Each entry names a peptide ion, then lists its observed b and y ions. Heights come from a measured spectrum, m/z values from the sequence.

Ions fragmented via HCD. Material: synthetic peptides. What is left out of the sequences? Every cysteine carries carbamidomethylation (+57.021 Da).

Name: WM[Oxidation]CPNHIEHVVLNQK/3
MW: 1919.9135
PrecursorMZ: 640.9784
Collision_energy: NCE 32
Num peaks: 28
147.113 460 y1
275.171 310 y2
334.122 779 b2
389.214 689 y3
419.251 340 y7++
421.657 130 b6++
483.772 70 y8++
494.153 140 b3
502.298 739 y4
601.367 999 y5
608.844 230 y10++
611.250 410 b9++
660.784 250 b10++
665.865 130 y11++
700.435 529 y6
710.318 170 b11++
714.391 849 y12++
766.860 70 b12++
794.407 889 y13++
823.882 50 b13++
837.494 450 y7
842.307 90 b6
867.924 400 y14++
887.911 60 b14++
966.537 410 y8
1079.621 150 y9
1084.434 70 b8
1216.680 50 y10

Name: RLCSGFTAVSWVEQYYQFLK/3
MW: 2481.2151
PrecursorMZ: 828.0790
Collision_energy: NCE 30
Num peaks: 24
147.113 403 y1
260.197 158 y2
407.265 228 y3
447.219 140 b8++
496.753 123 b9++
535.324 140 y4
540.269 88 b10++
698.387 210 y5
721.345 140 b6
811.393 105 b14++
861.451 210 y6
893.430 648 b8
974.457 88 b16++
989.509 298 y7
992.498 438 b9
1027.007 263 y17++
1079.530 473 b10
1118.552 999 y8
1217.620 333 y9
1265.609 158 b11
1364.678 88 b12
1403.699 105 y10
1490.731 105 y11
1493.721 105 b13

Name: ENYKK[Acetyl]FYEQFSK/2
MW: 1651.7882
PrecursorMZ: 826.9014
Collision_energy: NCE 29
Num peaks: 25
147.113 190 y1
234.145 480 y2
244.093 420 b2
381.213 400 y3
407.156 120 b3
509.272 260 y4
535.251 50 b4
559.779 20 y8++
572.769 20 b8++
623.827 310 y9++
636.798 20 b9++
638.314 280 y5
705.357 629 b5
710.333 40 b10++
762.380 210 y11++
801.378 509 y6
852.425 120 b6
948.446 819 y7
1015.488 80 b7
1118.552 999 y8
1144.531 90 b8
1246.647 280 y9
1272.589 80 b9
1409.710 80 y10
1419.658 50 b10

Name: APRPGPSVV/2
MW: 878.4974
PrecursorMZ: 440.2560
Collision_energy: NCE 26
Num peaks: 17
118.086 549 y1
169.097 20 b2
217.155 250 y2
288.666 50 b6++
325.198 210 b3
332.182 350 b7++
381.716 619 b8++
401.239 30 y4
404.737 110 y8++
422.251 10 b4
479.272 160 b5
555.314 130 y6
576.325 10 b6
663.357 999 b7
711.415 50 y7
762.426 879 b8
808.468 40 y8

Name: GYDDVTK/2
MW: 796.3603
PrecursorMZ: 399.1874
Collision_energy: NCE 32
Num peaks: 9
147.113 270 y1
221.092 130 b2
248.160 759 y2
336.119 20 b3
347.229 220 y3
370.677 30 y6++
462.256 230 y4
577.283 999 y5
740.346 10 y6

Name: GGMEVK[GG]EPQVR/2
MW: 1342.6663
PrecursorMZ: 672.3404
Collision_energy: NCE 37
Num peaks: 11
115.050 30 b2
175.119 200 y1
246.091 150 b3
375.133 140 b4
402.246 40 y3
435.743 30 y6++
499.299 999 y4
628.341 440 y5
870.479 789 y6
969.548 410 y7
1098.590 200 y8

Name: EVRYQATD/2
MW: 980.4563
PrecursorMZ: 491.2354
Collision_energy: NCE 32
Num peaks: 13
134.045 380 y1
229.118 50 b2
235.092 719 y2
306.130 30 y3
338.674 50 b5++
374.193 40 b6++
385.219 180 b3
424.717 60 b7++
548.283 220 b4
676.341 719 b5
747.378 999 b6
753.353 200 y6
848.426 140 b7

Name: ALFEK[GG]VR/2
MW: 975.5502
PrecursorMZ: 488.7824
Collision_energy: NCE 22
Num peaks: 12
175.119 80 y1
185.128 360 b2
274.187 90 y2
332.197 90 b3
396.722 999 y5++
453.264 150 y6++
461.239 40 b4
516.325 190 y3
645.368 360 y4
703.377 50 b5
792.436 939 y5
802.446 60 b6